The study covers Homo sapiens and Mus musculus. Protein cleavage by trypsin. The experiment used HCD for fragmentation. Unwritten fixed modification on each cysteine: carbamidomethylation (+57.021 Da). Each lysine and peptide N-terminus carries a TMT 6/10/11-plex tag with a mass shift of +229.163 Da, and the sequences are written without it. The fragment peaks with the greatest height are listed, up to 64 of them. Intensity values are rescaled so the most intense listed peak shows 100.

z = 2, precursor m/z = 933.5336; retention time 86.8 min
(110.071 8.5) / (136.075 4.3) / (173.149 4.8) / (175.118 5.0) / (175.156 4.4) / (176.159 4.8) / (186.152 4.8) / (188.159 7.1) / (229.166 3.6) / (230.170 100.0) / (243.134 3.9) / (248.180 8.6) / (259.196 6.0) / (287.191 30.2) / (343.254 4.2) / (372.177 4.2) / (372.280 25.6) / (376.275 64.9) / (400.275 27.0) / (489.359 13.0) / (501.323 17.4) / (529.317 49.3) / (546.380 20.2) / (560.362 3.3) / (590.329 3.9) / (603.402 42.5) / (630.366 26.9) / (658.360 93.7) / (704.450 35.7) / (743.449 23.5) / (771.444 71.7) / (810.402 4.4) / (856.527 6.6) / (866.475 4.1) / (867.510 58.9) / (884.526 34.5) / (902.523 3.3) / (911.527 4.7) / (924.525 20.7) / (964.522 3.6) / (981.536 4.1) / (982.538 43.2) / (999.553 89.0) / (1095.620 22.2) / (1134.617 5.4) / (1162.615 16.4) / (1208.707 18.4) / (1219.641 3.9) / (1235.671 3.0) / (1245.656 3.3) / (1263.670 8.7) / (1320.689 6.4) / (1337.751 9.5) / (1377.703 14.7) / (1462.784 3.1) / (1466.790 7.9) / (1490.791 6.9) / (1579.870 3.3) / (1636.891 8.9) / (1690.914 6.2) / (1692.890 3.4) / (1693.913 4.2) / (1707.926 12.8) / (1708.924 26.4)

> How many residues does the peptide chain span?
It contains 13 residues.

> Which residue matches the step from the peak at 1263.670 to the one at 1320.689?
Gap: 57.019 | Match: glycine (G) | Residue mass: 57.021

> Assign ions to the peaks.
ion	m/z
y(1)	376.275
y(2)	489.359
y(3)	546.380
y(4)	603.402
y(5)	704.450
y(6)	867.510
y(7)	982.538
y(8)	1095.620
y(9)	1208.707
y(10)	1337.751
y(11)	1466.790
y(12)	1579.870
b(1)	287.191
b(2)	400.275
b(3)	529.317
b(4)	658.360
b(5)	771.444
b(6)	884.526
b(7)	999.553
b(8)	1162.615
b(9)	1263.670
b(10)	1320.689
b(11)	1377.703
b(12)	1490.791
y(7)-H2O	964.522
b(7)-H2O	981.536
b(9)-H2O	1245.656
a(1)	259.196
a(2)	372.280
a(3)	501.323
a(4)	630.366
a(5)	743.449
a(6)	856.527
a(8)	1134.617
a(9)	1235.671
prec-H2O(2+)	924.525
internal LE	243.134
internal LEE	372.177
imm(Y)	136.075
whole tag	230.170

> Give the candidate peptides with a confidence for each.
GLEELIDYTGGLK
Est. probability: 99%

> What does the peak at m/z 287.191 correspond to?
m/z 287.191 is b(1): the first residue (G), charge 1+.